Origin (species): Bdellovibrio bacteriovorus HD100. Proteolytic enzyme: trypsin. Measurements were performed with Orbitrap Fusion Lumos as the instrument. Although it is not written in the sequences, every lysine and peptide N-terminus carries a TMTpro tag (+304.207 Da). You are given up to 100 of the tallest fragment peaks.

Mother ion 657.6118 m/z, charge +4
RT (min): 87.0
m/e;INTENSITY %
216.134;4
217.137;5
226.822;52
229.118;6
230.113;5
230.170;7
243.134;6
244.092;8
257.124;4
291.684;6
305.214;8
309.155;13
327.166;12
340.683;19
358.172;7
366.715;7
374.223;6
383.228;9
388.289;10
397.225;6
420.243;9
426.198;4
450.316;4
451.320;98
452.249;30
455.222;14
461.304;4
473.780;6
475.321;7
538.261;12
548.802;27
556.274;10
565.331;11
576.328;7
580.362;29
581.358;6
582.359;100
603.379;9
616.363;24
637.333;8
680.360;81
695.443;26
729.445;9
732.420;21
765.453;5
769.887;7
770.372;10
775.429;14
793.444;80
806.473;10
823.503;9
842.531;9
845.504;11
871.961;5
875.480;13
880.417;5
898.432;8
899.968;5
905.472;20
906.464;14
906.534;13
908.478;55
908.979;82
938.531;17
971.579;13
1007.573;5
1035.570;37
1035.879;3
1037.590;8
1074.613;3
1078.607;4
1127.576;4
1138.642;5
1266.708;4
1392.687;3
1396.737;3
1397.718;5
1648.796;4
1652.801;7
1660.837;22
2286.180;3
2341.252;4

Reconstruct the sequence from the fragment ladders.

The precursor, m/z 657.6118 with charge state 4+, has neutral mass 2626.418 Da.

Starting from water plus a proton (19.018), the y series reads from the C-terminus:
y1 451.320: +432.302 = K(+304.21)
y2 582.359: +131.039 = M
y3 695.443: +113.084 = L/I
y4 823.503: +128.060 = Q
y5 938.531: +115.028 = D
y6 1037.590: +99.059 = V
y7 1138.642: +101.052 = T
y8 1266.708: +128.066 = Q
Going from the last y ion to the whole peptide (MH+): 1360.72 = an unresolved gap

Here is the b series, read from the N-terminus and starting from a proton (1.007):
b1 452.249: +451.242 = M(+15.99) with the terminal +304.21
b2 565.331: +113.082 = L/I
b3 680.360: +115.029 = D
b4 793.444: +113.084 = L/I
b5 906.534: +113.090 = L/I
b6 1035.570: +129.036 = E

From b 1035.570, y 1266.708 and the neutral mass: 326.15 = an unresolved gap

From these steps alone: M[+15.9949]LDLLE[gap 326.15]QTVDQLMK. L = Leu or Ile.

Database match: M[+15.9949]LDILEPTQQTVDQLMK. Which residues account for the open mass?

326.15 Da is PTQ, whose residues add up to 326.159.
Its calculated mass is 2626.421 Da, and the precursor gives 2626.418.

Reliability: 99%
Explained peaks:
internal LD	229.118
internal TQ	230.113
internal LE	243.134
internal DQ	244.092
internal QQ	257.124
y2++	291.684
tag ion	305.214
internal PTQ-H2O	309.155
internal PTQ	327.166
internal TQQ	358.172
y1+	451.320
b1+	452.249
internal PTQQ	455.222
internal PTQQT	556.274
b2+	565.331
y2+	582.359
b3-CH4SO+	616.363
b3+	680.360
y3+	695.443
b4-CH4SO+	729.445
a4+	765.453
b4-H2O+	775.429
b4+	793.444
y4-NH3+	806.473
y4+	823.503
b5-CH4SO+	842.531
b5+	906.534
y5+	938.531
b6-CH4SO+	971.579
a6+	1007.573
b6+	1035.570
y6+	1037.590
y7+	1138.642
y8+	1266.708